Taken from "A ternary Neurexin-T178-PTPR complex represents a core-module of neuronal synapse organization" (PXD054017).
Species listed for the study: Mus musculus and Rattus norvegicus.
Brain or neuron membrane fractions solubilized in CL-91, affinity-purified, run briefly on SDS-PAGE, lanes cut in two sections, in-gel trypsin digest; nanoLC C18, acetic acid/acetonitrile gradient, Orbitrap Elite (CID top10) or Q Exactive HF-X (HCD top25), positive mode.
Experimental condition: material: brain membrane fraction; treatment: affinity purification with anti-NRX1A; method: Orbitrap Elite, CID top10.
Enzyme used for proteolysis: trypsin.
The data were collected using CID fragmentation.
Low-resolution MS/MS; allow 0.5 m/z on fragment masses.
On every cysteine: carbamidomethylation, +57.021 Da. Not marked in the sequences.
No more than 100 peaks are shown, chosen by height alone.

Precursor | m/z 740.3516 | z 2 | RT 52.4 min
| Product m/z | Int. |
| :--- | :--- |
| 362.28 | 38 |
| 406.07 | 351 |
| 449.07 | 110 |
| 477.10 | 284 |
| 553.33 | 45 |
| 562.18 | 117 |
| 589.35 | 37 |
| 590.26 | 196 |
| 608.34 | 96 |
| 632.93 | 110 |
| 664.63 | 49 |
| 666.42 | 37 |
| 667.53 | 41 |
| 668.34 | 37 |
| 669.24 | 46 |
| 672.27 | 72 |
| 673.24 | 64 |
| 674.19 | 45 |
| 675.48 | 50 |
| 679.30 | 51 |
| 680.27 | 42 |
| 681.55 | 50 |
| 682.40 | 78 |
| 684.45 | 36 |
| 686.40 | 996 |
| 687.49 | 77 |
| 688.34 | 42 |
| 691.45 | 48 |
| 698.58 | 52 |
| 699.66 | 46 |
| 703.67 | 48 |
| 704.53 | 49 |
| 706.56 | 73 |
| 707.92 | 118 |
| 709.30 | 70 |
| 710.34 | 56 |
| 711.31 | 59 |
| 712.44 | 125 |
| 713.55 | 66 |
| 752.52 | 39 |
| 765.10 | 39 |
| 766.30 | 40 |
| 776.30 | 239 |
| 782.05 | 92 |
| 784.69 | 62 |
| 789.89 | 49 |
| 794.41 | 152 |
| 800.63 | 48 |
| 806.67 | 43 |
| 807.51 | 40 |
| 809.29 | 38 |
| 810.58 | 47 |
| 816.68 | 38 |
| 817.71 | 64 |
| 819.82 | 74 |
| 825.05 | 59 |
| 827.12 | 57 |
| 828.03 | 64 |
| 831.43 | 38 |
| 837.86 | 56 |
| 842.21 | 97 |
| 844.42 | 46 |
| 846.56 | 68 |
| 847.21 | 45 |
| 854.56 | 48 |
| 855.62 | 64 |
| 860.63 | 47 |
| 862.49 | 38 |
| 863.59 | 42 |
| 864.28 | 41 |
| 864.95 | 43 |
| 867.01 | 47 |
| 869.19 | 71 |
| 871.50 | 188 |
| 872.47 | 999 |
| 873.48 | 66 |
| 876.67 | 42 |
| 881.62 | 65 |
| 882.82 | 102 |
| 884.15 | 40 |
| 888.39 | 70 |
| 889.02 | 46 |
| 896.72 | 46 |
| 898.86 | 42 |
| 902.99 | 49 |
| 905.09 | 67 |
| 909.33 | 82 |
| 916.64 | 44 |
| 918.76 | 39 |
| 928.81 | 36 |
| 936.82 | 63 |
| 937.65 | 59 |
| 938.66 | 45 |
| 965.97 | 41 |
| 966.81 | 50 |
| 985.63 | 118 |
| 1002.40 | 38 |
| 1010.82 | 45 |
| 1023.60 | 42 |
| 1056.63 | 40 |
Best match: EM(+15.99)M(+15.99)AIWPNLSQK - 99%
Modifications: oxidation on M2 and oxidation on M3
Formula: C64H102N16O20S2
Precursor mass error: -0.8 ppm
Intensity explained: 42%
Cleavages seen: 6 of 11
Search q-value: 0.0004
Observed mass: 1478.689 Da
Stretches of unproven order: E1-M3, N8-L9, S10-K12
Peaks accounted for: y(3) = 362.28, b(3)-H2O = 406.07, b(4)-H2O = 477.10, y(5) = 589.35, b(5)-H2O = 590.26, b(5) = 608.34, y(6) = 686.40, y(6) isotope = 687.49, b(6)-H2O = 776.30, b(6) = 794.41, y(7)-H2O = 854.56, y(7) = 872.47, y(8) = 985.63, y(9) = 1056.63